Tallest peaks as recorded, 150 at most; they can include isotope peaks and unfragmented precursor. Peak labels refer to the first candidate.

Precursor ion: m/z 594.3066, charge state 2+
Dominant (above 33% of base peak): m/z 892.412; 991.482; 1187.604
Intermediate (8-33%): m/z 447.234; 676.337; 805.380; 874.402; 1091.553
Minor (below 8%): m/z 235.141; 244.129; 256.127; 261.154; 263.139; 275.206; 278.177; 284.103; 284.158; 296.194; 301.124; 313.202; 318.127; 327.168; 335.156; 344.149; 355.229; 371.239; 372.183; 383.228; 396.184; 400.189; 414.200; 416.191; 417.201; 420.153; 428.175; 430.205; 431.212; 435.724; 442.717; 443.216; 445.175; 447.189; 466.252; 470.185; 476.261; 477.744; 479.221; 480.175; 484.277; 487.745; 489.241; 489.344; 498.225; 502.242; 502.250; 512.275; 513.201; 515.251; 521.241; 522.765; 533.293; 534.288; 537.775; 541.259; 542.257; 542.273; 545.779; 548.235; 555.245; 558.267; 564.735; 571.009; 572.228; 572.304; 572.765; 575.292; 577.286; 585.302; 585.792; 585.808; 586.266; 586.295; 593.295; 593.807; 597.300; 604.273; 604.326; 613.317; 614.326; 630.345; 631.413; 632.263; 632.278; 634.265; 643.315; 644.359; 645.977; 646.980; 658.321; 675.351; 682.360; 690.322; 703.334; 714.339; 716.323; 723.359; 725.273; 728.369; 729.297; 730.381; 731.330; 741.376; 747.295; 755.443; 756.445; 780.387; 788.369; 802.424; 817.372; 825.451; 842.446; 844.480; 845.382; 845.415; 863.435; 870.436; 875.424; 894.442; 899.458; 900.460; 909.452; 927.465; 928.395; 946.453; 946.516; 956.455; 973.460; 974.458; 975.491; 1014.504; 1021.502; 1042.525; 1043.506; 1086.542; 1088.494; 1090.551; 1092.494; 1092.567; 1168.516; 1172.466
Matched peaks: 261.154 y(2) +NK; 447.234 y(3) +W; 575.292 y(4) +Q; 676.337 y(5) +T; 805.380 y(6) +E; 892.412 y(7) +S; 991.482 y(8) +V; 1090.551 y(9) +V; 545.779 y(9)²⁺; 296.194 b(3) +PVV; 383.228 b(4) +S; 512.275 b(5) +E; 613.317 b(6) +T; 741.376 b(7) +Q; 244.129 y(2)-NH3; 430.205 y(3)-NH3; 558.267 y(4)-NH3; 874.402 y(7)-H2O; 723.359 b(7)-H2O; 909.452 b(8)-H2O; 484.277 a(5); 585.302 p-H2O²⁺; 585.792 p-NH3²⁺; 1187.604 p; 318.127 internal SET; 416.191 internal TQW; 585.808 p-H2O²⁺ iso1; 1091.553 y(9) iso1
Peptide call: PVVSETQWNK, probability 99%
Modifications: none
Calculated monoisotopic mass: 1186.5982 Da
Precursor mass error: +0.3 ppm
Intensity explained: 62%
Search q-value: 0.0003
Observed mass: 1186.599 Da
Peptide ends: one end was not made by the enzyme
Order taken from the database: N9-K10

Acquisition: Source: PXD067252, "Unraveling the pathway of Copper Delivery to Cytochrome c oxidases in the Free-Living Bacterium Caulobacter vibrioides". organism=Caulobacter vibrioides NA1000. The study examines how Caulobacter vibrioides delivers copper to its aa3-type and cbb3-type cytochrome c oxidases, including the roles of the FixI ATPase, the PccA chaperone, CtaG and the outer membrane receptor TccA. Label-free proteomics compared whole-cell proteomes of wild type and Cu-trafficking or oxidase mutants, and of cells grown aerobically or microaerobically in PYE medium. Conditions of this sample: strain: NA1000; material: whole cells. Digest: trypsin. The instrument used was timsTOF Pro.